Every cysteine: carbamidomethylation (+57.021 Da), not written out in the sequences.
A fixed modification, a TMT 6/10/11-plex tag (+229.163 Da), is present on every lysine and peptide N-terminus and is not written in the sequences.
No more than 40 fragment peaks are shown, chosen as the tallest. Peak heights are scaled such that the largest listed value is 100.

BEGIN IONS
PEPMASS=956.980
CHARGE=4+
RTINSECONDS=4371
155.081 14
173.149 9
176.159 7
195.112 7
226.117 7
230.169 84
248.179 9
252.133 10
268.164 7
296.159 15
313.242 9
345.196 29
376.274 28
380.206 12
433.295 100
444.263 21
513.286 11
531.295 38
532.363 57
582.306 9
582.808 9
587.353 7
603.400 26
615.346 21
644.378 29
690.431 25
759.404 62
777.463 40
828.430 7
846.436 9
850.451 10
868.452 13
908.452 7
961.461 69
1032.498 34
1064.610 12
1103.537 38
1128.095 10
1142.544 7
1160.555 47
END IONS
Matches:
* DVSLDSDAAGPPTPCKPSS[Phospho]PGADSSLSSAVGK | 50%
* DVSLDSDAAGPPT[Phospho]PCKPSSPGADSSLSSAVGK | 35%
* DVSLDSDAAGPPTPCKPS[Phospho]SPGADSSLSSAVGK | 10%
The peaks do not settle the modification site.
Organism: Homo sapiens
Measured neutral mass: 3823.891 Da
Ion assignments under the best match: 155.081: int GP; 195.112: int PP; 226.117: int AGP; 230.169: whole tag; 252.133: int GPP; 296.159: int PPT; 345.196: b1; 376.274: y1; 433.295: y2; 444.263: b2; 513.286: b3-H2O; 531.295: b3; 532.363: y3; 603.400: y4; 615.346: int PCK; 644.378: b4; 690.431: y5; 759.404: b5; 777.463: y6; 828.430: b6-H2O; 846.436: b6; 961.461: b7; 1032.498: b8; 1064.610: y9; 1103.537: b9; 1142.544: b10-H2O; 1160.555: b10

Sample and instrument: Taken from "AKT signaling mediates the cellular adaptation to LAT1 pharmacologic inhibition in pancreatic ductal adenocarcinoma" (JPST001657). Derived from Homo sapiens. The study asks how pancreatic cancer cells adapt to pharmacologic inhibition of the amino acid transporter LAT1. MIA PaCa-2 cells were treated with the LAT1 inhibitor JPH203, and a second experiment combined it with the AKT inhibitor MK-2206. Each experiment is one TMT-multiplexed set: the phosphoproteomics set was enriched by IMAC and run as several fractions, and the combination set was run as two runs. Peptides were produced with trypsin as the protease. The experiment used Q Exactive as its mass spectrometer.